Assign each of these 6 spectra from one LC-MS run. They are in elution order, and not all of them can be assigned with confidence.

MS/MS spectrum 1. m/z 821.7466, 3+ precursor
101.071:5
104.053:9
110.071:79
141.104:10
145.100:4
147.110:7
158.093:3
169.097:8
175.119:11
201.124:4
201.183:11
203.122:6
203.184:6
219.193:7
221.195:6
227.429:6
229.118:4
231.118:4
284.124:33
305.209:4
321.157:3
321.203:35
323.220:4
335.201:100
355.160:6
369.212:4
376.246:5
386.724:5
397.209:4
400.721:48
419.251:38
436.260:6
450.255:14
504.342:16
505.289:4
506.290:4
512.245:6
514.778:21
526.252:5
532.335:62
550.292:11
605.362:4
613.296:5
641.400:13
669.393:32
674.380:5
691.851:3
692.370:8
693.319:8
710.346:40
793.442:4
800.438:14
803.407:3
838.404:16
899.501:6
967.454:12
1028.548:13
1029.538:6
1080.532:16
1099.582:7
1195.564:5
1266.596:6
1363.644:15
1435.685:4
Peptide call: [iTRAQ8plex]-NLHMVEAPADLEQPTSSYR picked at isotope +1 - near certain, 99%
Bond coverage: 16 of 18
Explained peaks:
101.071:5 (imm Q)
104.053:9 (imm M)
110.071:79 (imm H)
141.104:10 (n/a)
145.100:4 (n/a)
147.110:7 (n/a)
158.093:3 (y1-NH3+)
169.097:8 (int. AP)
175.119:11 (y1+)
201.124:4 (int. VE-CO)
201.183:11 (n/a)
203.122:6 (n/a)
203.184:6 (n/a)
219.193:7 (n/a)
221.195:6 (n/a)
227.429:6 (n/a)
229.118:4 (int. VE)
231.118:4 (n/a)
284.124:33 (int. PAD)
305.209:4 (whole tag)
321.157:3 (y2-NH3+)
321.203:35 (n/a)
323.220:4 (n/a)
335.201:100 (b3++)
355.160:6 (int. EQP)
369.212:4 (n/a)
376.246:5 (n/a)
386.724:5 (n/a)
397.209:4 (int. VEAP)
400.721:48 (b4++)
419.251:38 (b1+)
436.260:6 (n/a)
450.255:14 (b5++)
504.342:16 (a2+)
505.289:4 (n/a)
506.290:4 (n/a)
512.245:6 (y4+)
514.778:21 (b6++)
526.252:5 (int. PADLE)
532.335:62 (b2+)
550.292:11 (b7++)
605.362:4 (n/a)
613.296:5 (y5+)
641.400:13 (a3+)
669.393:32 (b3+)
674.380:5 (n/a)
691.851:3 (b10++)
692.370:8 (n/a)
693.319:8 (y6-NH3+)
710.346:40 (y6+)
793.442:4 (n/a)
800.438:14 (b4+)
803.407:3 (n/a)
838.404:16 (y7+)
899.501:6 (b5+)
967.454:12 (y8+)
1028.548:13 (b6+)
1029.538:6 (n/a)
1080.532:16 (y9+)
1099.582:7 (b7+)
1195.564:5 (y10+)
1266.596:6 (y11+)
1363.644:15 (y12+)
1435.685:4 (n/a)

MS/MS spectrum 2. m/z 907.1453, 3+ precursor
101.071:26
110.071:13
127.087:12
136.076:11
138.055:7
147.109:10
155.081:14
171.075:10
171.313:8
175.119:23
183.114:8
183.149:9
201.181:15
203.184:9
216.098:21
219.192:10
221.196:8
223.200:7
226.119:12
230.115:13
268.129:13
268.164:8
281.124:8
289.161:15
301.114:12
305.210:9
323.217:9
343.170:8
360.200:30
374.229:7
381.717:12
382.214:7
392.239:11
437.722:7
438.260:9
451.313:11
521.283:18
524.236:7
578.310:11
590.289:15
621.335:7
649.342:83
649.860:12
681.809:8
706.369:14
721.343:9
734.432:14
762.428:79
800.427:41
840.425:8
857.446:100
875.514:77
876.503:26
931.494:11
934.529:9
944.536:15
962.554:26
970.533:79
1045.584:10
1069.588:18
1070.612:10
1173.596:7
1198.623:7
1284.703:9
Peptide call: [iTRAQ8plex]-SEQLLSTQGDASQVIGPLTEGQR picked at isotope +1 - near certain, 98%
Bond coverage: 14 of 22
Explained peaks:
101.071:26 (imm Q)
110.071:13 (n/a)
127.087:12 (int. GP-CO)
136.076:11 (n/a)
138.055:7 (n/a)
147.109:10 (n/a)
155.081:14 (int. GP)
171.075:10 (n/a)
171.313:8 (n/a)
175.119:23 (y1+)
183.114:8 (n/a)
183.149:9 (n/a)
201.181:15 (n/a)
203.184:9 (n/a)
216.098:21 (int. SQ)
219.192:10 (n/a)
221.196:8 (n/a)
223.200:7 (n/a)
226.119:12 (n/a)
230.115:13 (int. TQ)
268.129:13 (n/a)
268.164:8 (int. IGP)
281.124:8 (n/a)
289.161:15 (n/a)
301.114:12 (int. QGD)
305.210:9 (whole tag)
323.217:9 (n/a)
343.170:8 (y3-NH3+)
360.200:30 (y3+)
374.229:7 (n/a)
381.717:12 (n/a)
382.214:7 (n/a)
392.239:11 (b1+)
437.722:7 (n/a)
438.260:9 (n/a)
451.313:11 (n/a)
521.283:18 (b2+)
524.236:7 (n/a)
578.310:11 (n/a)
590.289:15 (y5+)
621.335:7 (n/a)
649.342:83 (b3+)
649.860:12 (n/a)
681.809:8 (n/a)
706.369:14 (n/a)
721.343:9 (n/a)
734.432:14 (a4+)
762.428:79 (b4+)
800.427:41 (y7+)
840.425:8 (y8-NH3+)
857.446:100 (y8+)
875.514:77 (b5+)
876.503:26 (n/a)
931.494:11 (n/a)
934.529:9 (n/a)
944.536:15 (b6-H2O+)
962.554:26 (b6+)
970.533:79 (y9+)
1045.584:10 (b7-H2O+)
1069.588:18 (y10+)
1070.612:10 (n/a)
1173.596:7 (n/a)
1198.623:7 (n/a)
1284.703:9 (y12+)

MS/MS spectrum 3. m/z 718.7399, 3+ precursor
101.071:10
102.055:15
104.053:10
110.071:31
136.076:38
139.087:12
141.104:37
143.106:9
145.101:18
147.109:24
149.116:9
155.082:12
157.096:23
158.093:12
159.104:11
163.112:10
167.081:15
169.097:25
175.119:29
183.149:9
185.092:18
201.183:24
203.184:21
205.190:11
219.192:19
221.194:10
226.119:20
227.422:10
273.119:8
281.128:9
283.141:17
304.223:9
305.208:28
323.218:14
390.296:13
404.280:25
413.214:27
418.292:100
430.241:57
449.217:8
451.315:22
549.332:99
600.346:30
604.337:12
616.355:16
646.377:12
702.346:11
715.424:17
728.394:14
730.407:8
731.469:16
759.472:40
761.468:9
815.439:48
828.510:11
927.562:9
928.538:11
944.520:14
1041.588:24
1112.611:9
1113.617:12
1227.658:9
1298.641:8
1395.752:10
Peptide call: [iTRAQ8plex]-IMPLPAGGPSISQGLPASR picked at isotope +1 - near certain, 99%
Bond coverage: 11 of 18
Explained peaks:
101.071:10 (imm Q)
102.055:15 (n/a)
104.053:10 (imm M)
110.071:31 (n/a)
136.076:38 (n/a)
139.087:12 (n/a)
141.104:37 (int. PA-CO)
143.106:9 (n/a)
145.101:18 (n/a)
147.109:24 (n/a)
149.116:9 (n/a)
155.082:12 (int. GP)
157.096:23 (int. PS-CO)
158.093:12 (y1-NH3+)
159.104:11 (n/a)
163.112:10 (n/a)
167.081:15 (int. PS-H2O)
169.097:25 (int. PA)
175.119:29 (y1+)
183.149:9 (n/a)
185.092:18 (int. PS)
201.183:24 (n/a)
203.184:21 (n/a)
205.190:11 (n/a)
219.192:19 (n/a)
221.194:10 (n/a)
226.119:20 (int. PAG)
227.422:10 (n/a)
273.119:8 (int. SQG)
281.128:9 (n/a)
283.141:17 (int. PAGG)
304.223:9 (n/a)
305.208:28 (n/a)
323.218:14 (n/a)
390.296:13 (a1+)
404.280:25 (n/a)
413.214:27 (y4-NH3+)
418.292:100 (b1+)
430.241:57 (y4+)
449.217:8 (n/a)
451.315:22 (n/a)
549.332:99 (b2+)
600.346:30 (y6+)
604.337:12 (n/a)
616.355:16 (n/a)
646.377:12 (n/a)
702.346:11 (n/a)
715.424:17 (n/a)
728.394:14 (y7+)
730.407:8 (n/a)
731.469:16 (n/a)
759.472:40 (b4+)
761.468:9 (n/a)
815.439:48 (y8+)
828.510:11 (n/a)
927.562:9 (b6+)
928.538:11 (y9+)
944.520:14 (n/a)
1041.588:24 (b8+)
1112.611:9 (y11+)
1113.617:12 (y11+ iso1)
1227.658:9 (n/a)
1298.641:8 (n/a)
1395.752:10 (n/a)

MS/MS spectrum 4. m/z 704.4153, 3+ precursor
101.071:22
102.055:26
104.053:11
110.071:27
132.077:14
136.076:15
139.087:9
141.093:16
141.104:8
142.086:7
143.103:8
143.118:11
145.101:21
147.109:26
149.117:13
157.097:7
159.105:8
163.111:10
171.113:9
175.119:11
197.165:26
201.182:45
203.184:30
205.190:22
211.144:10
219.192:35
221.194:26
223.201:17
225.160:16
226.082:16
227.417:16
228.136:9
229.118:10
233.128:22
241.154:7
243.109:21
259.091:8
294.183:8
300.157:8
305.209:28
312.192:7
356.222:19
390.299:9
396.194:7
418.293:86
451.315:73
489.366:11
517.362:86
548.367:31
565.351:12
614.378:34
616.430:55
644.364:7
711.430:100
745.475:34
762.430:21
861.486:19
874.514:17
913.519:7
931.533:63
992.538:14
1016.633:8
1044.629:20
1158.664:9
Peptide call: [iTRAQ8plex]-LVVEEGLNQLPYK[iTRAQ8plex] picked at isotope +1 - near certain, 98%
Bond coverage: 11 of 12
Explained peaks:
101.071:22 (imm Q)
102.055:26 (imm E)
104.053:11 (n/a)
110.071:27 (n/a)
132.077:14 (n/a)
136.076:15 (imm Y)
139.087:9 (n/a)
141.093:16 (n/a)
141.104:8 (n/a)
142.086:7 (n/a)
143.103:8 (n/a)
143.118:11 (int. GL-CO)
145.101:21 (n/a)
147.109:26 (n/a)
149.117:13 (n/a)
157.097:7 (n/a)
159.105:8 (n/a)
163.111:10 (n/a)
171.113:9 (int. GL)
175.119:11 (n/a)
197.165:26 (n/a)
201.182:45 (n/a)
203.184:30 (n/a)
205.190:22 (n/a)
211.144:10 (int. LP)
219.192:35 (n/a)
221.194:26 (n/a)
223.201:17 (n/a)
225.160:16 (n/a)
226.082:16 (n/a)
227.417:16 (n/a)
228.136:9 (n/a)
229.118:10 (int. VE)
233.128:22 (n/a)
241.154:7 (n/a)
243.109:21 (int. NQ)
259.091:8 (int. EE)
294.183:8 (n/a)
300.157:8 (n/a)
305.209:28 (whole tag)
312.192:7 (n/a)
356.222:19 (y3++)
390.299:9 (a1+)
396.194:7 (n/a)
418.293:86 (b1+)
451.315:73 (y1+)
489.366:11 (a2+)
517.362:86 (b2+)
548.367:31 (n/a)
565.351:12 (n/a)
614.378:34 (y2+)
616.430:55 (b3+)
644.364:7 (n/a)
711.430:100 (y3+)
745.475:34 (b4+)
762.430:21 (n/a)
861.486:19 (n/a)
874.514:17 (b5+)
913.519:7 (b6-H2O+)
931.533:63 (b6+)
992.538:14 (n/a)
1016.633:8 (n/a)
1044.629:20 (b7+)
1158.664:9 (b8+)

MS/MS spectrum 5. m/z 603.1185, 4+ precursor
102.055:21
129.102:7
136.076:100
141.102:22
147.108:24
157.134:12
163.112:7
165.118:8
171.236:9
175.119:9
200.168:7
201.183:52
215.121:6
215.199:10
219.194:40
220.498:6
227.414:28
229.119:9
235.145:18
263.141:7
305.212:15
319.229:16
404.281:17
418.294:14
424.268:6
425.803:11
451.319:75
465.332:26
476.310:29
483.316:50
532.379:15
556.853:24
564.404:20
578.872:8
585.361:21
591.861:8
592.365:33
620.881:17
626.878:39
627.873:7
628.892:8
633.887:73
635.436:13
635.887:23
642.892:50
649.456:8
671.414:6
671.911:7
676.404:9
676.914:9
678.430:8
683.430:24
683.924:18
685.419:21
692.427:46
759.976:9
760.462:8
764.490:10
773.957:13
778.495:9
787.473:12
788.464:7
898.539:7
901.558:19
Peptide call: not identified

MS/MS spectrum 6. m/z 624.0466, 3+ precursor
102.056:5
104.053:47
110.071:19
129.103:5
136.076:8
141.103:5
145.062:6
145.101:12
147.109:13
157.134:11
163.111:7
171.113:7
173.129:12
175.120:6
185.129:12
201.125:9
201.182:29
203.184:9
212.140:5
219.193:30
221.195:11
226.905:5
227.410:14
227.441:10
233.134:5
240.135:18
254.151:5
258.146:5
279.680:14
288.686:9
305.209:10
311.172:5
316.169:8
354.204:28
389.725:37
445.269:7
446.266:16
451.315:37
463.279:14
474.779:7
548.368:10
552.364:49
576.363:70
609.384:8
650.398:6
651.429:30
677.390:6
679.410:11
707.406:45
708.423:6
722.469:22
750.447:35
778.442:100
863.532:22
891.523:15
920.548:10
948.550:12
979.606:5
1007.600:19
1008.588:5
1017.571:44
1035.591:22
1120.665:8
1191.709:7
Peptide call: not identified

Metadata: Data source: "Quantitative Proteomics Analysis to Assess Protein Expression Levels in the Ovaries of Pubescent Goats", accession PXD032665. Sample source (organism): Capra hircus. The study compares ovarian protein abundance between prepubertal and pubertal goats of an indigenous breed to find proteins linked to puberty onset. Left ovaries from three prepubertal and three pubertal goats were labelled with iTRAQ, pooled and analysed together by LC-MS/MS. Experimental condition: strain: Anhui white goat; material: ovary; itraq mix: prepubertal and pubertal ovaries. Digestion: trypsin. MS/MS acquired on Q Exactive HF.